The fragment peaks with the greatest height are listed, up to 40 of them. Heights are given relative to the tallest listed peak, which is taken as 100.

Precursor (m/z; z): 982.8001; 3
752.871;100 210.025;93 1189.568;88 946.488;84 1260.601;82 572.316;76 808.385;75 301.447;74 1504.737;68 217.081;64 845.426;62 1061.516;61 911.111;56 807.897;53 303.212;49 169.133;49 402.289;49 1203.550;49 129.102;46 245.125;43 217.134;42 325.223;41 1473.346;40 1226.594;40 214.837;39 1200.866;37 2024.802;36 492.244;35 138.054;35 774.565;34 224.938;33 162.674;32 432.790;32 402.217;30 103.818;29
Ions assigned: 303.212 y2, 572.316 y5, 946.488 y9, 1061.516 y10, 1189.568 y11, 1260.601 y12, 1504.737 y14, 752.871 y14^2, 1203.550 y22^2, 217.081 b2, 129.102 y1-H2O, 807.897 y15-H2O^2, 808.385 y15-NH3^2, 217.134 internal PF-CO, 245.125 internal PF, 325.223 internal PVK
First choice: SEPVKEEGSELEQPFAQDTSSVGPDRK
Estimated probability: 90%
Lower-ranked matches: none in contention
Modified residues: none | Elemental formula: C124H196N34O49 | Monoisotopic mass: 2945.3890 Da | Cleavages seen: 9 of 26 | Precursor neutral mass: 2945.378 Da | Order not fixed by the main ion series: S1-E2, P3-K5, E6-Q13, P14-F15, T19-V22, G23-D25, R26-K27

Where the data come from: Sample source (organism): Sus scrofa domesticus. The peptides result from digestion with trypsin. Acquisition details: instrument Q Exactive HF, fragmentation HCD.